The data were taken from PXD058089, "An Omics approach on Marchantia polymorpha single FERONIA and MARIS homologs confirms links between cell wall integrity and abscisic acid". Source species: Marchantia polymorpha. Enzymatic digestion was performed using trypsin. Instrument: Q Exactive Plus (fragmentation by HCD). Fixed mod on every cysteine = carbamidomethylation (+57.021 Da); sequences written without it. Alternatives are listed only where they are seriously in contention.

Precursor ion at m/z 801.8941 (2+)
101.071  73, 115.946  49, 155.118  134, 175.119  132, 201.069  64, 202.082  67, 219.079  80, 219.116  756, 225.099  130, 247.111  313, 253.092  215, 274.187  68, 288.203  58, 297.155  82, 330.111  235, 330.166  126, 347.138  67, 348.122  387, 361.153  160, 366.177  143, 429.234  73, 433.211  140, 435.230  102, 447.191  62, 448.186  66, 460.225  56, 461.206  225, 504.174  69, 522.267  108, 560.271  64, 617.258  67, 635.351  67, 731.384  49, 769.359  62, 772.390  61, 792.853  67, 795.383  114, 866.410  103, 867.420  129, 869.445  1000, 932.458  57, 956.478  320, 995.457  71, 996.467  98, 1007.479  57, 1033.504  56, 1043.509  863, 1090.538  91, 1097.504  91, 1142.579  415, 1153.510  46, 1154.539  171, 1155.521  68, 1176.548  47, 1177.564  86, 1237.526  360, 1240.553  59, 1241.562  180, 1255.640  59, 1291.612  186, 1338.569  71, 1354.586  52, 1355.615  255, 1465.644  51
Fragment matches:
y8 869.445
y10 1043.509
y11 1142.579
b3 348.122
y9 956.478
b3-H2O 330.111
b4 461.206
a4 433.211
y1 175.119
internal SQ(deam)I 330.166
y8 2+ 435.230
b2 219.079
internal SQ(deam)IV 429.234
y2 274.187
b2-H2O 201.069
b5 560.271
y7 772.390
Ranking:
1. MSQ(deam)IVSSPPNTGEVR - 99%
Mods: deamidation on Q3
Formula: C66H111N19O25S
Calculated monoisotopic mass: 1601.7719 Da
Error: +1.1 ppm
Explained intensity: 44%
Bond coverage: 9 of 14
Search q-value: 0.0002
Protein: peroxidase (AXG93_1847s1510, A0A176VIS0)
Position in protein: 435-449
Organism: Marchantia polymorpha
Stretches of unproven order: M1-S2, P9-E13